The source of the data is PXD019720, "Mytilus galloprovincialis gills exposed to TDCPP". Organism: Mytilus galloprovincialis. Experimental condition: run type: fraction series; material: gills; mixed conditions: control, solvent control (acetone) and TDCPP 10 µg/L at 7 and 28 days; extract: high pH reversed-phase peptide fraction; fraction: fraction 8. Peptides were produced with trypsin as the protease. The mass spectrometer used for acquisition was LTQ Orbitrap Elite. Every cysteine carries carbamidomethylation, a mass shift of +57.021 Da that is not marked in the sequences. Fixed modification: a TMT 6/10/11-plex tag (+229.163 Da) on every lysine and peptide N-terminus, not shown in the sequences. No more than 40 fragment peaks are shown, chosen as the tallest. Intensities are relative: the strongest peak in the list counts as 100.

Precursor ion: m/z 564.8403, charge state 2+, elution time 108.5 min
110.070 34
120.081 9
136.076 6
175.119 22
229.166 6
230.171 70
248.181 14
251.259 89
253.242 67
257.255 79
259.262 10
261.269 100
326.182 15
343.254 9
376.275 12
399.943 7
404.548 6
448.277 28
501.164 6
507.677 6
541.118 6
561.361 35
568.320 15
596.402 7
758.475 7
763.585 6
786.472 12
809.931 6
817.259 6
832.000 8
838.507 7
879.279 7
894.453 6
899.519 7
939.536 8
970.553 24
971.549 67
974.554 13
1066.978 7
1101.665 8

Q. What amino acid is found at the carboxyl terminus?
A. Residue: arginine (R).

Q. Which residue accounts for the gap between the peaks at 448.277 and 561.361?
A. Delta = 113.084; match: leucine or isoleucine (L/I) (residue mass 113.084).

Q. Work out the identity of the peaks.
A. y_1 +R 175.119 | y_5 568.320 | b_2 +FA 448.277 | b_3 +I 561.361 | b_5 +PQ 786.472 | y_3-NH3 326.182 | a_5 758.475 | F immonium 120.081 | intact tag 230.171

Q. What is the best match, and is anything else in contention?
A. FAIPQPAR
Est. probability: 95%

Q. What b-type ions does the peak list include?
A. b2, b3 and b5.

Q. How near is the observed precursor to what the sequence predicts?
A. The deviation from the calculated m/z of 564.8400 is +0.6 ppm.

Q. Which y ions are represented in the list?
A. y1 and y5.

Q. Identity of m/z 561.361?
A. Peak m/z 561.361 -> b_3: the first 3 residues (FAI), charge 1+.